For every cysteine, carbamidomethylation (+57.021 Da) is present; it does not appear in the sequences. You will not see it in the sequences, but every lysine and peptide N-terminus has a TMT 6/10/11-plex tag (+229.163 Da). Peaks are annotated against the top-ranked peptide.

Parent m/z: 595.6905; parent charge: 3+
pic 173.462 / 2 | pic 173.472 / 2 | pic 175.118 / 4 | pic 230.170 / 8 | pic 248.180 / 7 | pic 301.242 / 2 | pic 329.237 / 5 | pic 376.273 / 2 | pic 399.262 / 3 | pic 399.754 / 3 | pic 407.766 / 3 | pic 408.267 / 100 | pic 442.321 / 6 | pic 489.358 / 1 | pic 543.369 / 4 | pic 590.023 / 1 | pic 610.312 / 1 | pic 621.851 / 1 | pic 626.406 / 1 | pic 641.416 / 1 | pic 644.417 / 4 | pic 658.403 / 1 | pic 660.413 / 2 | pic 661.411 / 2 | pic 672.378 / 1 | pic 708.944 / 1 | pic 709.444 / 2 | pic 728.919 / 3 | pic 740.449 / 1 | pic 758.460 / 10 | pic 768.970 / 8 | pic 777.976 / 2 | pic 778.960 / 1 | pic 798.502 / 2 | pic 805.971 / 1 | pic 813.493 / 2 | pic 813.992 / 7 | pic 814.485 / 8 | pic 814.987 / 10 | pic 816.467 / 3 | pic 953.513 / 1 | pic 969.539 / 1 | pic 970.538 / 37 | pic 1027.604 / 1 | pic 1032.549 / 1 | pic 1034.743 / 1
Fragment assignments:
- y5++, 408.267
- b7, 970.538
- b5, 758.460
- whole tag, 230.170
- b2, 442.321
- b1, 329.237
- y1, 175.118
- b4, 644.417
- b3, 543.369
- y11++, 728.919
- y5-NH3++, 399.754
- y5-H2O++, 399.262
- y5-NH3, 798.502
- a1, 301.242
- b4-H2O, 626.406
- b11++, 805.971
- PSVK internal, 641.416
- y10++, 672.378
- b5-H2O, 740.449
- y7, 1027.604
- b7-NH3, 953.513
- y9++, 621.851
Call: VITTNPDPSVKR [almost certain]
PTMs: only the fixed ones | Matched intensity: 73% | Bond coverage: 7 of 11 | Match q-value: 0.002 | Species: Chaetomium thermophilum

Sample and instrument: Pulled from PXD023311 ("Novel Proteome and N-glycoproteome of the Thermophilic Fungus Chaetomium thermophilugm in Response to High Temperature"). Biological source: Thermochaetoides thermophila. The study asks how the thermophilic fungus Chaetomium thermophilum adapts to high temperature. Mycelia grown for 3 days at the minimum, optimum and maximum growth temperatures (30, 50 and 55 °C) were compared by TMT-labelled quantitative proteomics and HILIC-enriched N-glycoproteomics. Mycelium ground in liquid nitrogen, phenol extraction, trypsin digestion, TMT-10plex labelling, high-pH reversed-phase fractionation; HILIC glycopeptide enrichment with PNGase F deglycosylation; nanoLC-MS/MS data-dependent acquisition on Orbitrap. The sample: strain: CGMCC 3.17990; material: mycelium; medium: CCM medium; time: 3 days growth; temperature: 30, 50 and 55 °C mixed in one TMT set; fraction: 17. For digestion, trypsin was used. Spectra from Q Exactive Plus, fragmentation method HCD.